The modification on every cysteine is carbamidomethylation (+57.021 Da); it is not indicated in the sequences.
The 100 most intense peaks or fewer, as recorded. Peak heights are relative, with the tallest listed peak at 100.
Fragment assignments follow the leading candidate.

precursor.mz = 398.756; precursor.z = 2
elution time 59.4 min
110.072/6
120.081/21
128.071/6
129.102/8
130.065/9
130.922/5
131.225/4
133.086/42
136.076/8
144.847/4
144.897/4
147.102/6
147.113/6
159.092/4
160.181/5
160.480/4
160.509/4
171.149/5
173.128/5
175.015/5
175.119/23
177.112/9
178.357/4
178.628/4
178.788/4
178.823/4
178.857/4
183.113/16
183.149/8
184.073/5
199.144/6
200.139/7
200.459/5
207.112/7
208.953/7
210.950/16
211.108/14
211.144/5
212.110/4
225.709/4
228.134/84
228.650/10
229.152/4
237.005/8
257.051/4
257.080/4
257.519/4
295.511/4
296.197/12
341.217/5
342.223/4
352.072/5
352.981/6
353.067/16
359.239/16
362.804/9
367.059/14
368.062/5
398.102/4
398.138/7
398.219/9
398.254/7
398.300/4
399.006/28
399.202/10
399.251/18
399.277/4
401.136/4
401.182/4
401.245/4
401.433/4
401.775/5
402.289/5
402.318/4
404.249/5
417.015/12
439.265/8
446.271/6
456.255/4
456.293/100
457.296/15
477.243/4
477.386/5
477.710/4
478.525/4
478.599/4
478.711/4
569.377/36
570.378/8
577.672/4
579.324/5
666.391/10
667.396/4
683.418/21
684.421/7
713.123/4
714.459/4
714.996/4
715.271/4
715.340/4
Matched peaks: 175.119: y1; 200.139: a2; 211.108: b2-NH3; 212.110: b2-NH3 isotope; 228.134: b2; 228.650: y4++; 229.152: y4++ isotope; 341.217: b3; 359.239: y3; 439.265: y4-NH3; 456.293: y4; 457.296: y4 isotope; 569.377: y5; 570.378: y5 isotope; 666.391: y6-NH3; 667.396: y6-NH3 isotope; 683.418: y6; 684.421: y6 isotope
Possible peptides:
- LNLPLAR, secure
PTMs: none | Chemical formula: C36H65N11O9 | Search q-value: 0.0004 | Protein match: Homoserine kinase (A0A0F7SID1) | Neutral mass: 795.497 Da | Stretches of unproven order: L5-A6

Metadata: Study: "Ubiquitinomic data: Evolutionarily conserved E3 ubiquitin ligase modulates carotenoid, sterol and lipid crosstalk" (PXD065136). Taxon: Phaffia rhodozyma. Conditions of this sample: strain: CBS 6938; material: cells; time: 12 h culture; extract: K-ε-GG ubiquitin remnant peptide enrichment. Proteins were cut into peptides with trypsin. How were the spectra acquired? On Q Exactive HF-X, using HCD.